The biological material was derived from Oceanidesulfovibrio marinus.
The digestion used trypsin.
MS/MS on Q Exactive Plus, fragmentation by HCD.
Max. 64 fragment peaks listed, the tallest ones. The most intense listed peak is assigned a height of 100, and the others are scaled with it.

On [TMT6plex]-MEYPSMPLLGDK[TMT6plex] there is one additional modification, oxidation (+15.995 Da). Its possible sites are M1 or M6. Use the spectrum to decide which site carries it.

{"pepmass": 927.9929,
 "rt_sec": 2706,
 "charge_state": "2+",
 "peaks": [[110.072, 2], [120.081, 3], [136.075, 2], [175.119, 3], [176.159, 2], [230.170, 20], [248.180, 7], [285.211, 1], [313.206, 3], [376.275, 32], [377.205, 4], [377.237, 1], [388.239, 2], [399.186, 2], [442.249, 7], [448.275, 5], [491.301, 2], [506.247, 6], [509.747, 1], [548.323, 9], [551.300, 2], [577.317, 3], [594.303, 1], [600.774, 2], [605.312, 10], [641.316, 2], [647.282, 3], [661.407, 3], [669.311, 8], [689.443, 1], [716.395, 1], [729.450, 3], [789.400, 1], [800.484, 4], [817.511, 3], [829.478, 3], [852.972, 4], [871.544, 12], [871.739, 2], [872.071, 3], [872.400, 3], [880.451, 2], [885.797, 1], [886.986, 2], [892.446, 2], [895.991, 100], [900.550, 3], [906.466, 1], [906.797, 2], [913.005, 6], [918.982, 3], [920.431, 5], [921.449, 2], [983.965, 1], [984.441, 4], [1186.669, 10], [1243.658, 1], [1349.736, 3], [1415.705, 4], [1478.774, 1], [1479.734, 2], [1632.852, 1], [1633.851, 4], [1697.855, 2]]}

Evidence: b2 at 506.247, b3 at 669.311 and y9 at 1186.669. Fits M1. Does not fit M6. Localized to M1: [TMT6plex]-M[Oxidation]EYPSMPLLGDK[TMT6plex].

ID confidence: very high, 99%
Explained peaks: 376.28 y1 +K[TMT6plex], 491.30 y2 +D, 548.32 y3 +G, 661.41 y4 +L, 871.54 y6 +PL, 1186.67 y9 +PSM, 1349.74 y10 +Y, 1478.77 y11 +E, 377.21 b1 +[TMT6plex]-M[Oxidation], 506.25 b2 +E, 669.31 b3 +Y, 984.44 b6 +PSM, 442.25 b2-CH4SO, 605.31 b3-CH4SO, 789.40 b5-CH4SO, 920.43 b6-CH4SO, 1243.66 b9-CH4SO, 1415.71 b11-CH4SO, 641.32 a3, 895.99 p-CH4SO++, 918.98 p-H2O++, 136.08 immonium Y, 230.17 cleaved tag